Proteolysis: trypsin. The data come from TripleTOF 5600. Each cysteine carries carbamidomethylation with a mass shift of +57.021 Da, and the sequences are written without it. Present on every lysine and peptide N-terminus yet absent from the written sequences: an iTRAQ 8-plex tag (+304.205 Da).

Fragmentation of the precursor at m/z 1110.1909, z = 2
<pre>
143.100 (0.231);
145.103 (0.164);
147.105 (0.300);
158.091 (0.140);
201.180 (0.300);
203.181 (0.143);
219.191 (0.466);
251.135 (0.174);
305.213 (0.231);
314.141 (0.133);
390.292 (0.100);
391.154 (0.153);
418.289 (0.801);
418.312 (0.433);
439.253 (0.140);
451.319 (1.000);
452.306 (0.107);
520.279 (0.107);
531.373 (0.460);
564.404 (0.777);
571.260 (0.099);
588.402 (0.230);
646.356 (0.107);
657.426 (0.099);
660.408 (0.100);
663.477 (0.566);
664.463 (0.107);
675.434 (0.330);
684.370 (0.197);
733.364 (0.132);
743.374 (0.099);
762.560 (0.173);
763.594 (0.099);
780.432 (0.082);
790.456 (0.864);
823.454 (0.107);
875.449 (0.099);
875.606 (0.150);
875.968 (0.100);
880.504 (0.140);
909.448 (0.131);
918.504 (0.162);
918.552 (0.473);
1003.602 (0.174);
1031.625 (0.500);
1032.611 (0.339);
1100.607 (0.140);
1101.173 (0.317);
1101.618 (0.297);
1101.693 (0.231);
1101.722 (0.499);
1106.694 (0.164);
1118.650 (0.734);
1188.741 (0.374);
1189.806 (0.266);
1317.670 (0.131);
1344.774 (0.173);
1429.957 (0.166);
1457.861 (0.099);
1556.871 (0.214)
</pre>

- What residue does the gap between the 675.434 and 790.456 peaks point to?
  The separation is 115.022, consistent with aspartate (D) at residue mass 115.027.

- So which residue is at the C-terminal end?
  The residue is lysine (K).

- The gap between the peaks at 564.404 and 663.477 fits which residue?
  Measured gap 99.073 versus residue mass 99.068: a match to valine (V).

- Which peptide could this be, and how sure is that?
  LLGSDQLSPELVVLK
Estimated confidence: 99%
Not ruled out: none

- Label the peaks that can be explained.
  y1	451.319
b5	790.456
b1	418.289
y2	564.404
b8	1118.650
y3	663.477
y7	1101.722
b2	531.373
y8	1188.741
b4	675.434
p-H2O^2	1101.173
b8-NH3	1101.618
cleaved tag	305.213
b3	588.402
b12	1556.871
b6	918.504
y5	875.606
int PELV	439.253
b8-H2O	1100.607
b4-H2O	657.426

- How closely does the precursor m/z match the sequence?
  The expected m/z is 1110.1772, making the error +12.4 ppm.

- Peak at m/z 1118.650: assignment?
  The peak at m/z 1118.650 is b8: the first 8 residues (LLGSDQLS), charge 1+.

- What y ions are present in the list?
  y1, y2, y3, y5, y7 and y8.